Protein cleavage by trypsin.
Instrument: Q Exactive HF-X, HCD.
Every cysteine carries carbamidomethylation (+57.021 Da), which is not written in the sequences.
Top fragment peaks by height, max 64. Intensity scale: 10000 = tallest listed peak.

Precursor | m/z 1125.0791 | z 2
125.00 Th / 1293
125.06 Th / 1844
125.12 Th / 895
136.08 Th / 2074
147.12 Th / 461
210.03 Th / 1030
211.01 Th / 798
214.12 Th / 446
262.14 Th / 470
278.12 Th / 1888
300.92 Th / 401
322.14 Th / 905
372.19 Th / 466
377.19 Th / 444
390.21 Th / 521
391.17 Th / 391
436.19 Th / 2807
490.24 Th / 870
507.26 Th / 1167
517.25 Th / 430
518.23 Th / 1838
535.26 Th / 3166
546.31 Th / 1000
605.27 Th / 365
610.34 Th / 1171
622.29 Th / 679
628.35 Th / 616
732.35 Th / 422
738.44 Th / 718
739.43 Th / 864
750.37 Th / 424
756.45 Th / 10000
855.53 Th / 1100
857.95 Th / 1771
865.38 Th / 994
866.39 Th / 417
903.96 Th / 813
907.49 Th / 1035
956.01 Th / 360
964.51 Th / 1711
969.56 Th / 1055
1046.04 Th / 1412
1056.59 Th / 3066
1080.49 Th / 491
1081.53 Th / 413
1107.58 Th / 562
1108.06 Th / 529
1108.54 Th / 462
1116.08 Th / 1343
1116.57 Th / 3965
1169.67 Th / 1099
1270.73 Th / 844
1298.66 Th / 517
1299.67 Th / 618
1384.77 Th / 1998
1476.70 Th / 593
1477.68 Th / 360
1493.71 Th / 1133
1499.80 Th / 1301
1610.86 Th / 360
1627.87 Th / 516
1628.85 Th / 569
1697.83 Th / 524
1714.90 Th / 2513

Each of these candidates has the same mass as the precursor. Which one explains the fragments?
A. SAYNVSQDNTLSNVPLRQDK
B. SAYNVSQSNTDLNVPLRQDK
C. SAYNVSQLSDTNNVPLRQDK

Choice A, SAYNVSQDNTLSNVPLRQDK.

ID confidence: almost certain
Labelled peaks: 136.08 = immonium Y, 147.12 = y1, 214.12 = internal-NV, 262.14 = y2, 278.12 = internal-YN, 322.14 = b3, 372.19 = y3-H2O, 377.19 = internal-YNV, 390.21 = y3, 436.19 = b4, 507.26 = a5, 517.25 = b5-H2O, 518.23 = b5-NH3, 535.26 = b5, 546.31 = y4, 605.27 = b6-NH3, 610.34 = internal-PLRQD, 622.29 = b6, 732.35 = b7-H2O, 738.44 = y6-H2O, 739.43 = y6-NH3, 756.45 = y6, 857.95 = y15++, 865.38 = b8, 907.49 = y16++, 964.51 = y17++, 969.56 = y8, 1046.04 = y18++, 1056.59 = y9, 1116.57 = prec-NH3++, 1169.67 = y10, 1270.73 = y11, 1384.77 = y12, 1493.71 = b14, 1499.80 = y13, 1627.87 = y14, 1714.90 = y15